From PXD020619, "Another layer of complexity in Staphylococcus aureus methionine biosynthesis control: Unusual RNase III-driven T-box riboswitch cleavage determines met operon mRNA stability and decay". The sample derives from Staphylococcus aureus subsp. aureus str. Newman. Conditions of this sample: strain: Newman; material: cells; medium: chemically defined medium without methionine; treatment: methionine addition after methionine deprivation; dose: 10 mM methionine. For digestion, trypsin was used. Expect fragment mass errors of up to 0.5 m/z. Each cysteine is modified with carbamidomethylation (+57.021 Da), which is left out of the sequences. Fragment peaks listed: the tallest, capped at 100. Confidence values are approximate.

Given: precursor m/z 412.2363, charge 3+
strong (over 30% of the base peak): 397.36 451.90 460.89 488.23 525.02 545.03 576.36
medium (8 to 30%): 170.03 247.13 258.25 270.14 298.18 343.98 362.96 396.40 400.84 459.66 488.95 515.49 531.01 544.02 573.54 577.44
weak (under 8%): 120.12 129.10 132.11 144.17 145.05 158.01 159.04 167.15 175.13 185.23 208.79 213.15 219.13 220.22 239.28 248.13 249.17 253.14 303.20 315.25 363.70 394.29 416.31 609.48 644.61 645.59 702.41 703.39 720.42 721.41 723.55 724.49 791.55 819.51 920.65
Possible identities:
* WKEFEVIKR (firm)
Mods: none
Formula: C59H91N15O14
Calculated mass: 1233.6870 Da
Error: +0.1 ppm
Bonds covered: 7 of 8
Protein: DUF2188 domain-containing protein (NWMN_2406, A0A0H3KIU5)
Neutral mass: 1233.687 Da
Labelled peaks:
- 175.13: y1+
- 303.20: y2+
- 515.49: y4+
- 258.25: y4++
- 644.61: y5+
- 791.55: y6+
- 396.40: y6++
- 460.89: y7++
- 525.02: y8++
- 315.25: b2+
- 720.42: b5+
- 531.01: b8++
- 451.90: y7-H2O++
- 298.18: b2-NH3+
- 703.39: b5-NH3+
- 645.59: y5+ isotope
- 721.41: b5+ isotope